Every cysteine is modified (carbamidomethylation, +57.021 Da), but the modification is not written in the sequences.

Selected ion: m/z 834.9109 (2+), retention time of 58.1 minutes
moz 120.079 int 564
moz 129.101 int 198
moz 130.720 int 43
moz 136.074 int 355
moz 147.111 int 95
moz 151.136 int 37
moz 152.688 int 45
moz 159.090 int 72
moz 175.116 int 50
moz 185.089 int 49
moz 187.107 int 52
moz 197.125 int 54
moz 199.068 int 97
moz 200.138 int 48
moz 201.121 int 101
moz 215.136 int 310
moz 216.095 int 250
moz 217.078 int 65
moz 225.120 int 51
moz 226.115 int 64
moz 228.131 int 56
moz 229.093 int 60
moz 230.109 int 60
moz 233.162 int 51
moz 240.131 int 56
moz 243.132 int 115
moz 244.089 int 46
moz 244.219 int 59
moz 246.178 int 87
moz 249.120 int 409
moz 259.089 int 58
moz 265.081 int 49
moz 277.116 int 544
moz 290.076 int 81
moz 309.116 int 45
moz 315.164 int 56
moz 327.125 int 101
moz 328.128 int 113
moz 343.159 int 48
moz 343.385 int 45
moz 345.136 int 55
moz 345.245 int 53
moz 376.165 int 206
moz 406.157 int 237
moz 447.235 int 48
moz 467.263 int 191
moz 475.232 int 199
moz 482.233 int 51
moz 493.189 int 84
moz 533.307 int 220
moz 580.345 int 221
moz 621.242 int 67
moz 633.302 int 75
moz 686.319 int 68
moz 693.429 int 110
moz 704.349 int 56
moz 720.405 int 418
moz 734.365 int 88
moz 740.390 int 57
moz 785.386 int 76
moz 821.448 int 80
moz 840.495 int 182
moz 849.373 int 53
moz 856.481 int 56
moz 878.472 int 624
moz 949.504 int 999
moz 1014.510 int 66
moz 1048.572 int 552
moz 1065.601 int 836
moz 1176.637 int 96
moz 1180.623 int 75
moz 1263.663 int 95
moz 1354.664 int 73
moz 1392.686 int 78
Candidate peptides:
1. FEESQVAGTPMFVVK (99%)
Monoisotopic mass: 1667.8229 Da
Mass error: -9.4 ppm
From protein: Elongation factor 2 (EEF2, P13639)
Location: 771-785
Measured neutral mass: 1667.807 Da
Residues whose order the peaks leave open: F1-E2, P10-F12
Fragment annotation: {"949.504": "y9", "878.472": "y8", "120.079": "imm(F)", "1048.572": "y10", "277.116": "b2", "720.405": "y6", "249.120": "a2", "216.095": "internal SQ", "406.157": "b3", "376.165": "internal PMF", "475.232": "internal PMFV", "129.101": "y1-H2O", "327.125": "internal ESQ-H2O", "199.068": "internal ES-H2O", "1176.637": "y11", "147.111": "y1", "1263.663": "y12", "246.178": "y2", "493.189": "b4", "821.448": "y7", "1392.686": "y13", "621.242": "b5", "217.078": "internal ES", "259.089": "internal EE", "315.164": "internal SQV", "228.131": "internal QV", "345.136": "internal ESQ", "345.245": "y3", "200.138": "internal QV-CO"}

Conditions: In terms of species, the sample is from Homo sapiens. Sample conditions: strain: HCA2-hTert; material: primary fibroblasts; genotype: wild type; treatment: heavy SILAC labeling (13C6 Arg, 13C6 Lys); time: 4 days of labeling; medium: SILAC MEM with 15% dialyzed FBS; setting: confluent quiescent culture; fraction: 5. The technique used to fragment the peptides was HCD.